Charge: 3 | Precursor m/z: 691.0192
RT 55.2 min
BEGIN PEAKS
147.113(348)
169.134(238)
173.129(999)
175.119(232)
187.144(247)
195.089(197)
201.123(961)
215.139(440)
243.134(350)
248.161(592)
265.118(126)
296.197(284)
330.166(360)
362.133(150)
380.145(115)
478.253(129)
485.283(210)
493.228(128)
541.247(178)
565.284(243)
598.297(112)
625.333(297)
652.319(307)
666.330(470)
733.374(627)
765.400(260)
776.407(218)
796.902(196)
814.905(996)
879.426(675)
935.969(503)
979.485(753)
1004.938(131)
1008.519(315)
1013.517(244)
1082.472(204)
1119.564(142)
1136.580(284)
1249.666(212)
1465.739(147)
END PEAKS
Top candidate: ISLEYSELQDKVTSTETK (99%)
Molecular formula: C89H147N21O35; Theoretical neutral mass: 2070.0368 Da; Error: -0.5 ppm; Intensity explained: 79%; Backbone bonds with an ion: 14 of 17; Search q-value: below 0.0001; Protein: E3 ubiquitin-protein ligase BRE1B (Rnf40, Q3U319); Residues: 254-271; Taxon: Mus musculus
Peak labels: y1 (147.11) | a2 (173.13) | b2 (201.12) | LE-CO internal (215.14) | LE internal (243.13) | y2 (248.16) | b3-H2O (296.20) | SLE internal (330.17) | EYS-H2O internal (362.13) | EYS internal (380.15) | y4 (478.25) | SLEY internal (493.23) | y5 (565.28) | y11++ (625.33) | y6 (666.33) | y13++ (733.37) | y7 (765.40) | y14++ (814.91) | y15++ (879.43) | y16++ (935.97) | y17++ (979.49) | y9 (1008.52) | y10-NH3 (1119.56) | y10 (1136.58) | y11 (1249.67) | y13 (1465.74)

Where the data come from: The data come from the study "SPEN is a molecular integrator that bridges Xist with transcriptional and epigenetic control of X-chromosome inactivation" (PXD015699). The sample originates from Mus musculus. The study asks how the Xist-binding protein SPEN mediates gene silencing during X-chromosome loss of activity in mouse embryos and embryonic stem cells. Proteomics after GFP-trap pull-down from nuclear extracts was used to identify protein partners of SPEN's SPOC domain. Experimental condition: material: nuclear extract; extract: GFP-trap immunoprecipitate. The peptides come from proteins digested with trypsin. Acquisition details: instrument Q Exactive HF-X, fragmentation HCD.